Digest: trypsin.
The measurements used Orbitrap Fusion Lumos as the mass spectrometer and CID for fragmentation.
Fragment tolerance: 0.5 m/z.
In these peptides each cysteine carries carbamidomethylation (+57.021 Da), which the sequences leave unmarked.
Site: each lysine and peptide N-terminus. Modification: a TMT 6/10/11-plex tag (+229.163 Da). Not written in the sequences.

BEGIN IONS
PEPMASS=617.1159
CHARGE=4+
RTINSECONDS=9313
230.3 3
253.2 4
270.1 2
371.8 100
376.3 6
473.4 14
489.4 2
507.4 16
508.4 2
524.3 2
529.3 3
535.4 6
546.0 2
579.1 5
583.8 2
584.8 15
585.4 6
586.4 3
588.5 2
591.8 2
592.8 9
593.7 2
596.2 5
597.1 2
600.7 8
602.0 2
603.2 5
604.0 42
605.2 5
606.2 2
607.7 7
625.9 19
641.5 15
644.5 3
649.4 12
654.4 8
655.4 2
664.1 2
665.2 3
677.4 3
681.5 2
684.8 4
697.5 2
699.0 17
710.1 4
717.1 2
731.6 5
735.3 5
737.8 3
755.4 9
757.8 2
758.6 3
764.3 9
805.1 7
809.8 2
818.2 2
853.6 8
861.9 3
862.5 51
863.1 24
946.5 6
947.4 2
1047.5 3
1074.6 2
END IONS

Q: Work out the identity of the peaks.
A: 371.8 is y4²⁺, 376.3 is y1, 473.4 is y2, 507.4 is y11³⁺, 529.3 is b3, 592.8 is b10²⁺, 641.5 is y9²⁺, 649.4 is b11²⁺, 699.0 is b12²⁺, 710.1 is y10²⁺, 755.4 is b13²⁺, 805.1 is b14²⁺, 818.2 is y12²⁺, 862.5 is b15²⁺, 946.5 is b8, 947.4 is b8+i, 1047.5 is b9

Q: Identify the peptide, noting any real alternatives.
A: SLVSGGTDTHLVLVDLRPK, 0.99